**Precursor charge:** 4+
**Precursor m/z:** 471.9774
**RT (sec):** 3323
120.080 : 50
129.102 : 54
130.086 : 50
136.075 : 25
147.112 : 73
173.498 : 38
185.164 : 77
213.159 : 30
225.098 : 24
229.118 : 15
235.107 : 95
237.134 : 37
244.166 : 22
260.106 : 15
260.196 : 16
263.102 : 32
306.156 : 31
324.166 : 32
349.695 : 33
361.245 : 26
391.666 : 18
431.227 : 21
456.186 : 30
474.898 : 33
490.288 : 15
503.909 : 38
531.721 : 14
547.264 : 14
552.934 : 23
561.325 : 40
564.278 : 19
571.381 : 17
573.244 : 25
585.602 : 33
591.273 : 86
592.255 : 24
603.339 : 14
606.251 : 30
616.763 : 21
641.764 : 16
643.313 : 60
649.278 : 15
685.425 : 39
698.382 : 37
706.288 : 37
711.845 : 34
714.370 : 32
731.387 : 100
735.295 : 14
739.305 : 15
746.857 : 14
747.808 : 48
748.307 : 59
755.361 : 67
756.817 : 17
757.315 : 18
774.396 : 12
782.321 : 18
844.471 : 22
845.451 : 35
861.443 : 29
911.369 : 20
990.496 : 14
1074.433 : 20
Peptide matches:
#1 LN[+0.9840]FSHGTHEYHAETIK | 0.98
PTMs: deamidation on N2
Molecular formula: C84H121N23O27
Calculated monoisotopic mass: 1883.8802 Da
Error: +0.1 ppm
Bonds covered: 14 of 15
Taxon: Mus musculus
Assigned peaks: y1 = 147.112, y2 = 260.196, y3 = 361.245, y4 = 490.288, y5 = 561.325, y6 = 698.382, y6++ = 349.695, y7 = 861.443, y7++ = 431.227, y8 = 990.496, y9++ = 564.278, y11++ = 643.313, y12++ = 711.845, y12+++ = 474.898, y13++ = 755.361, y13+++ = 503.909, y14+++ = 552.934, y15+++ = 591.273, b2 = 229.118, y1-H2O = 129.102, y1-NH3 = 130.086, y4-NH3++ = 237.134, internal-SH = 225.098, internal-FS = 235.107, internal-N[+0.9840]F = 263.102, imm. F = 120.080, imm. Y = 136.075

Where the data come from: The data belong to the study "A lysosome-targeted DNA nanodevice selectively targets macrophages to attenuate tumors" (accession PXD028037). Derived from Mus musculus. Peptides were produced with trypsin as the protease. Instrument: Orbitrap Fusion Lumos (fragmentation by HCD).